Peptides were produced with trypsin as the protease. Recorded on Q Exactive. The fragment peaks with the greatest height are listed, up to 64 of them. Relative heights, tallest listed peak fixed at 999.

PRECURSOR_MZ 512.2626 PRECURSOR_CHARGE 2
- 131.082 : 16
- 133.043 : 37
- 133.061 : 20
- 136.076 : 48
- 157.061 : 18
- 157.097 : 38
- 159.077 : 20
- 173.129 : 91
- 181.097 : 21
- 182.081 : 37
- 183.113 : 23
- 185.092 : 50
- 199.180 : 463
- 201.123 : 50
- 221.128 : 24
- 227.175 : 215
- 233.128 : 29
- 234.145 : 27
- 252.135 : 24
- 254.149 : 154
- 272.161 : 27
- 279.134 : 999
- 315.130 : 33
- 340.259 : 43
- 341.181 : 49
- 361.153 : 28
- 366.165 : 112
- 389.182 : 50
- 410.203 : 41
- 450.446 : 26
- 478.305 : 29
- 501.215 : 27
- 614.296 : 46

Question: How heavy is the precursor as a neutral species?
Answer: Take the m/z, subtract 1.00728, multiply what remains by 2, and you get 1022.511 Da.

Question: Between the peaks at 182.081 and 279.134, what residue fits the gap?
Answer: The gap amounts to 97.053; the matching residue is proline (P) at residue mass 97.053.

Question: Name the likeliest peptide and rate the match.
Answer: LILSAC(+57.02)SPY (98%)

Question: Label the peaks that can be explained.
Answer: y(1) at 182.081, y(2) at 279.134, y(3) at 366.165, b(2) at 227.175, b(3) at 340.259, a(2) at 199.180, internal SA-28 at 131.082, internal SP-28 at 157.097, internal SA at 159.077, internal LS-28 at 173.129, internal LS-18 at 183.113, internal SP at 185.092, internal LS at 201.123, internal LSA-18 at 254.149, internal LSA at 272.161, C(cam) immonium at 133.043, Y immonium at 136.076

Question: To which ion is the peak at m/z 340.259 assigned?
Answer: m/z 340.259 = b(3); the first 3 residues (LIL), charge 1+.

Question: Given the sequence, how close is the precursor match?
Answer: That is an error of 0.0 ppm, since the calculated m/z is 512.2626.

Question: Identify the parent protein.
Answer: Kelch-like protein 41 (Klhl41, A2AUC9), residues 49 to 57.